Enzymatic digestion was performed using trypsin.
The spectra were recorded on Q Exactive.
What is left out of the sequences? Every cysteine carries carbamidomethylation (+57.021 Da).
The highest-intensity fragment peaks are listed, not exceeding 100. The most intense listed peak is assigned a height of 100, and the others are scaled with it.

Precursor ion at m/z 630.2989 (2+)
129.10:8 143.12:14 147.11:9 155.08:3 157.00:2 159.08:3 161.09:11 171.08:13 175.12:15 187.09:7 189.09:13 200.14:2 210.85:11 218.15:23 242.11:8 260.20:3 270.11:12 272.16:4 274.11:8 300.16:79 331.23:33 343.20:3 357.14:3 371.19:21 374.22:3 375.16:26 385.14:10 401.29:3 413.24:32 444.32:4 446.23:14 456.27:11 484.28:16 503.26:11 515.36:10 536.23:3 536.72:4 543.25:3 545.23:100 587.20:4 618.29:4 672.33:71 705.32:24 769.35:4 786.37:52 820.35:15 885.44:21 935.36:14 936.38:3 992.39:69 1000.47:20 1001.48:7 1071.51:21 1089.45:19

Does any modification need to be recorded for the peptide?
None.

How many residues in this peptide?
Its length is 12 residues.

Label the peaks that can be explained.
175.12 = y1 | 446.23 = y4 | 672.33 = y6 | 786.37 = y7 | 885.44 = y8 | 1000.47 = y9 | 1071.51 = y10 | 189.09 = b2 | 769.35 = y7-NH3 | 171.08 = b2-H2O | 242.11 = b3-H2O | 357.14 = b4-H2O | 161.09 = a2 | 274.11 = int(SAD)

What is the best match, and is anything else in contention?
  TSADVNPEAAER (99%)